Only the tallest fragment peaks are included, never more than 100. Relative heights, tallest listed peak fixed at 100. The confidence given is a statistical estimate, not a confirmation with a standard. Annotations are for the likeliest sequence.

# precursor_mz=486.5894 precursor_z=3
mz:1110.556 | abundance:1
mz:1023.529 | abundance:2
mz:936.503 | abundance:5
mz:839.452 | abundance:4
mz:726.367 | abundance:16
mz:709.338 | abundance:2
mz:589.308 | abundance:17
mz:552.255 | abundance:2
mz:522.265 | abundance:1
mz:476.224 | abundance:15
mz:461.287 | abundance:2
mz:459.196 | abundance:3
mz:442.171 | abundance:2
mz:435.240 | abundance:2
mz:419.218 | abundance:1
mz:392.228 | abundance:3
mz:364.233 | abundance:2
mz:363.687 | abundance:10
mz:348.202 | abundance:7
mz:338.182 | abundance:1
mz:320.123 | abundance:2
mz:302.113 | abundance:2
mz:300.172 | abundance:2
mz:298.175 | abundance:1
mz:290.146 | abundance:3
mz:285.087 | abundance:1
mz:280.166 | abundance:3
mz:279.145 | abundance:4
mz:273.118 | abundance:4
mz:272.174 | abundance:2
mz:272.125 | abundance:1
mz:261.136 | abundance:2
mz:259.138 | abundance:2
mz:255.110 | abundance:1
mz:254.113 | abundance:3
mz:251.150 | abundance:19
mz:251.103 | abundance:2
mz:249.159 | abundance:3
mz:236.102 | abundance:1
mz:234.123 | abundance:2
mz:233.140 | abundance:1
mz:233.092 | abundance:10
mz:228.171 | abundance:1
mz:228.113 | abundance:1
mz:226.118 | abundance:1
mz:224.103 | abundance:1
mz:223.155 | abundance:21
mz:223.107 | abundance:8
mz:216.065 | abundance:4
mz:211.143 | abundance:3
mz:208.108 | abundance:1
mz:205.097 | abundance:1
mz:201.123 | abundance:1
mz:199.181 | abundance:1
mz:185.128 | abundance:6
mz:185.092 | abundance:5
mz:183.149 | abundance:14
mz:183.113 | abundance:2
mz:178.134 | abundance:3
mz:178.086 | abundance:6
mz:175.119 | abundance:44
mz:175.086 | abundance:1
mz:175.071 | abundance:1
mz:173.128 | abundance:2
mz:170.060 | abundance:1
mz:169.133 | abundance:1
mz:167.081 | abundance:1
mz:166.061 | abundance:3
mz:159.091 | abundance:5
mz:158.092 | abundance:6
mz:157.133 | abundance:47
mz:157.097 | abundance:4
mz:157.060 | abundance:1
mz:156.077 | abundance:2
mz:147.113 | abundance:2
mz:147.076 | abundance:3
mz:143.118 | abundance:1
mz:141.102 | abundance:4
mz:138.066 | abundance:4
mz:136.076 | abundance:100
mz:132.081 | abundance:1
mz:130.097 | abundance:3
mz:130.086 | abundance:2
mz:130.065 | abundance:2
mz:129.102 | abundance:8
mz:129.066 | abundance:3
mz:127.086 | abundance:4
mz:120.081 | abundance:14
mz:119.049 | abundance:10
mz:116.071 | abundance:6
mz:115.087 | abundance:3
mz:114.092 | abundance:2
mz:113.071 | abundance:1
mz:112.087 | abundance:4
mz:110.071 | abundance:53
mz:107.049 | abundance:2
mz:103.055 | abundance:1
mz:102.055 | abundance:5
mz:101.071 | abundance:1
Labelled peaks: {"imm H": 110.071, "imm R-17": 112.087, "imm Y": 136.076, "internal SS-28": 147.076, "internal SS-18": 157.060, "internal SP-28": 157.097, "a(2)": 157.133, "y(1)-17": 158.092, "imm W": 159.091, "internal SP-18": 167.081, "internal SS": 175.071, "y(1)": 175.119, "internal PI-28": 183.149, "internal SP": 185.092, "b(2)": 185.128, "internal PI": 211.143, "internal YS-28": 223.107, "internal IH-28": 223.155, "internal YS-18": 233.092, "internal YS": 251.103, "internal IH": 251.150, "internal SSP-18": 254.113, "internal SSP": 272.125, "internal IW-28": 272.174, "y(2)-17": 273.118, "internal SPI-18": 280.166, "y(2)": 290.146, "internal SPI": 298.175, "internal IW": 300.172, "internal WD": 302.113, "internal PIH": 348.202, "y(5)^2": 363.687, "internal IHI": 364.233, "y(3)-17": 459.196, "internal PIHI": 461.287, "y(3)": 476.224, "internal HIWD": 552.255, "y(4)": 589.308, "y(5)-17": 709.338, "y(5)": 726.367, "y(6)": 839.452, "y(7)": 936.503, "y(8)": 1023.529}
Likeliest peptide: ALYSSPIHIWDR, 99%
PTMs: none; Formula: C68H100N18O18; Calculated mass: 1456.7463 Da; Intensity explained: 76%; Measured neutral mass: 1456.746 Da; Residues the ladder does not order: A1-L2, Y3-S4

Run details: Enzyme: trypsin. Acquired with HCD fragmentation.